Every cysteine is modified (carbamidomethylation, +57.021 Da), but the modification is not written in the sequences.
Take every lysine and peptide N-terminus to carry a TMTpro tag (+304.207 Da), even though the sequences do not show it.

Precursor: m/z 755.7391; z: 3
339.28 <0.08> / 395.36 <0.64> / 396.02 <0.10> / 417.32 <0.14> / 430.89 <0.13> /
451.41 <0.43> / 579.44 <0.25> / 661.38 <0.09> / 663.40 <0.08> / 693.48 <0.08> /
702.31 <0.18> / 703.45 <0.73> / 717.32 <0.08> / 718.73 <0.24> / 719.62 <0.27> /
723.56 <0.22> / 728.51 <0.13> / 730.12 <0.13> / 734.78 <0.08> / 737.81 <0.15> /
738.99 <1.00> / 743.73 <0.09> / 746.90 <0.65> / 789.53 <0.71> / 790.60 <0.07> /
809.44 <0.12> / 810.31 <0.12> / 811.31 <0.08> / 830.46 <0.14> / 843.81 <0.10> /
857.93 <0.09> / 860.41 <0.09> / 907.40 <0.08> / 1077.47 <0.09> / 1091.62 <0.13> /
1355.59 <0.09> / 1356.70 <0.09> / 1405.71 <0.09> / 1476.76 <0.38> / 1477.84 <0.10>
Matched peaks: {"y1 +K": 451.41, "y2 +Q": 579.44, "y4 +PL": 789.53, "y4++": 395.36, "y5 +A": 860.41, "y5++": 430.89, "b3 +GWL": 661.38, "b9": 1405.71, "b9++": 703.45, "b10 +A": 1476.76, "b10++": 738.99, "b10-H2O++": 730.12, "y4 iso1": 790.60, "b10 iso1": 1477.84}
Leading candidate: GWLDQEDQEAPLQK
Confidence: fairly confident, 90%
Modified residues: only the fixed ones
Formula: C88[13C]14H159N21[15N]4O32
Backbone bonds with an ion: 5 of 13
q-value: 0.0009
Protein match: MAP7 domain-containing protein 3 (MAP7D3, Q8IWC1)
Protein positions: 666-679
Stretches of unproven order: G1-L3, D4-E9, P11-L12

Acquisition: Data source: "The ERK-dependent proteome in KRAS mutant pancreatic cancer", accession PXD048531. Taxon: Homo sapiens. Conditions of this sample: material: cultured cells; health: pancreatic ductal adenocarcinoma (KRAS mutant); extract: total peptides (global proteome); multiplexed conditions: SCH772984 1 uM vs vehicle (DMSO), 1 h and 24 h; fraction: 16. Cleavage enzyme: trypsin. Mass spectrometer: Orbitrap Fusion Lumos. Fragmentation method: CID. Fragment masses are of low resolution, good to about 0.5 m/z.